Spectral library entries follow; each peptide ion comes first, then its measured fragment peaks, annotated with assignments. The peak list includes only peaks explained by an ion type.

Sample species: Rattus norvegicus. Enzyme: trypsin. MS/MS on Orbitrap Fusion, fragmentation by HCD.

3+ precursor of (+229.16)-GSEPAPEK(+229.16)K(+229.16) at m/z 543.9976
230.170;0.958 whole tag,
287.192;0.124 b1,
346.229;0.114 a2,
367.271;0.267 y2²⁺,
374.225;0.220 b2,
376.277;0.281 y1,
475.272;0.381 a3,
480.319;0.873 y4²⁺,
503.267;0.971 b3,
515.838;0.113 y5²⁺,
537.995;0.093 precursor-H2O³⁺,
564.364;1.000 y6²⁺,
600.320;0.212 b4,
619.880;0.094 y7-H2O²⁺,
627.859;0.125 b8²⁺,
628.886;0.068 y7²⁺,
643.363;0.240 a5,
671.357;0.431 b5,
672.402;0.087 y8²⁺,
733.535;0.075 y2,
897.452;0.146 b7,
959.630;0.425 y4,
1030.667;0.087 y5,
1127.720;0.169 y6
Chance of being right: 0.99

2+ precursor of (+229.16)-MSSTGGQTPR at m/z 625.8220
158.092;0.127 y1-NH3,
175.119;0.224 y1,
230.170;1.000 whole tag,
243.108;0.056 int GGQ,
255.145;0.722 y2-NH3,
272.172;0.412 y2,
333.216;0.278 a1,
344.156;0.067 int TGGQ,
356.193;0.122 y3-NH3,
361.211;0.345 b1,
373.220;0.054 y3,
420.248;0.086 a2,
448.243;0.206 b2,
507.280;0.059 a3,
535.275;0.193 b3,
608.328;0.077 a4,
615.321;0.134 y6,
616.816;0.213 precursor-H2O²⁺,
618.312;0.051 b4-H2O,
636.322;0.305 b4,
693.344;0.318 b5,
716.368;0.103 y7,
722.371;0.065 a6,
750.366;0.448 b6,
803.400;0.176 y8,
850.429;0.282 a7,
872.422;0.046 y9-H2O,
878.424;0.635 b7,
890.432;0.586 y9,
951.476;0.155 a8,
961.460;0.051 b8-H2O,
979.471;0.214 b8
Chance of being right: 0.99

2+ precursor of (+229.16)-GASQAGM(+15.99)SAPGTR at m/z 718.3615
158.092;0.016 y1-NH3,
175.119;0.059 y1,
230.170;0.052 whole tag,
256.129;0.019 int SAP,
259.140;0.025 y2-NH3,
287.191;0.037 b1,
316.161;0.012 y3-NH3,
330.234;0.025 a2,
358.229;0.048 b2,
413.214;0.130 y4-NH3,
417.266;0.026 a3,
430.241;0.074 y4,
445.261;0.043 b3,
501.278;0.070 y5,
545.325;0.038 a4,
573.320;0.069 b4,
588.310;0.046 y6,
616.363;0.018 a5,
644.356;0.042 b5,
686.362;1.000 precursor-CH4SO²⁺,
701.378;0.053 b6,
728.369;0.029 y8-CH4SO,
784.417;0.032 b7-CH4SO,
799.405;0.030 y9-CH4SO,
871.447;0.052 b8-CH4SO,
927.464;0.016 y10-CH4SO,
942.484;0.045 b9-CH4SO,
1014.497;0.036 y11-CH4SO,
1085.533;0.026 b10-H2O,
1142.554;0.025 b11-H2O
Chance of being right: 0.99

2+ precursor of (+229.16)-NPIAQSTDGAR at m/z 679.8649
158.092;0.154 y1-NH3,
175.119;0.368 y1,
183.149;0.184 int PI-CO,
200.103;0.042 int AQ,
211.144;0.064 int PI,
230.170;0.871 whole tag,
274.103;0.031 int TDG,
282.181;0.071 int PIA,
286.151;0.060 y3-NH3,
303.178;1.000 y3,
316.218;0.269 a1,
344.213;0.612 b1,
401.178;0.037 y4-NH3,
410.240;0.063 int PIAQ,
418.205;0.035 y4,
432.172;0.030 int QSTD,
441.267;0.154 b2,
519.252;0.043 y5,
526.356;0.144 a3,
537.324;0.033 b3-NH3,
554.350;0.228 b3,
606.284;0.047 y6,
625.387;0.203 b4,
670.860;0.030 precursor-H2O²⁺,
671.353;0.035 precursor-NH3²⁺,
734.342;0.047 y7,
753.446;0.093 b5,
805.380;0.161 y8,
840.478;0.042 b6,
918.464;0.052 y9,
997.505;0.042 y10-H2O,
1015.516;0.368 y10,
1056.551;0.057 b8
Chance of being right: 0.99

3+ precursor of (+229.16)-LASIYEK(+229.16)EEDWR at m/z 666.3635
136.076;0.041 imm Y,
158.092;0.036 y1-NH3,
159.092;0.092 imm W,
175.119;0.165 y1,
230.170;0.354 whole tag,
315.260;0.080 a1,
343.255;0.111 b1,
344.172;0.087 y2-NH3,
361.199;1.000 y2,
386.297;0.022 a2,
414.292;0.085 b2,
473.330;0.020 a3,
476.226;0.029 y3,
483.314;0.024 b3-H2O,
501.324;0.151 b3,
546.289;0.018 y6²⁺,
586.414;0.035 a4,
596.398;0.027 b4-H2O,
605.268;0.023 y4,
614.409;0.088 b4,
632.391;0.043 b7²⁺,
696.912;0.039 b8²⁺,
731.378;0.045 int K(+229.16)EED,
761.433;0.052 b9²⁺,
777.472;0.056 b5,
809.941;0.019 b10-H2O²⁺,
818.946;0.332 b10²⁺,
827.919;0.040 y11²⁺,
906.514;0.056 b6,
1383.673;0.022 y8,
1478.758;0.035 y9-H2O,
1479.756;0.042 y9-H2O 13C
Chance of being right: 0.99